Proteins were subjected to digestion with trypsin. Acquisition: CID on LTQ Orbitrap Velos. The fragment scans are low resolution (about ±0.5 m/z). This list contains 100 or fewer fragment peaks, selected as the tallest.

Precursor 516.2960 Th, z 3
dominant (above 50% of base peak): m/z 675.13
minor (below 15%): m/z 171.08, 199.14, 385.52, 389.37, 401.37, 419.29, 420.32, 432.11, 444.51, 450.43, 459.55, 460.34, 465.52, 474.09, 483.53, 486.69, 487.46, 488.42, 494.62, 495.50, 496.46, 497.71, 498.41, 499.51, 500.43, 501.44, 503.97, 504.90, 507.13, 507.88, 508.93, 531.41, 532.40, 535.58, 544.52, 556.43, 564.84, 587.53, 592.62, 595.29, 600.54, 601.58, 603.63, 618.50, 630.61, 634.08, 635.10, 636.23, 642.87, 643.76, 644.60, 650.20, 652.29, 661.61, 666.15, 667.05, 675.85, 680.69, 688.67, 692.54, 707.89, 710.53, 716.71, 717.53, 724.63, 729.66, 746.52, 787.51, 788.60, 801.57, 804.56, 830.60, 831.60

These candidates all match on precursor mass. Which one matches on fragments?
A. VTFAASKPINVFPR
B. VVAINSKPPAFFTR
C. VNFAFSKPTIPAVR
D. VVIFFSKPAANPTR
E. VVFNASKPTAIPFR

VVFNASKPTAIPFR, option E.

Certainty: 0.99
Fragment annotation:
419.29,y3 +PFR
801.57,y7
544.52,y10++ +ASK
601.58,y11++ +N
675.13,y12++ +F
450.43,y12+++
724.63,y13++ +V
199.14,b2 +VV
666.15,y12-H2O++
171.08,a2
420.32,y3 isotope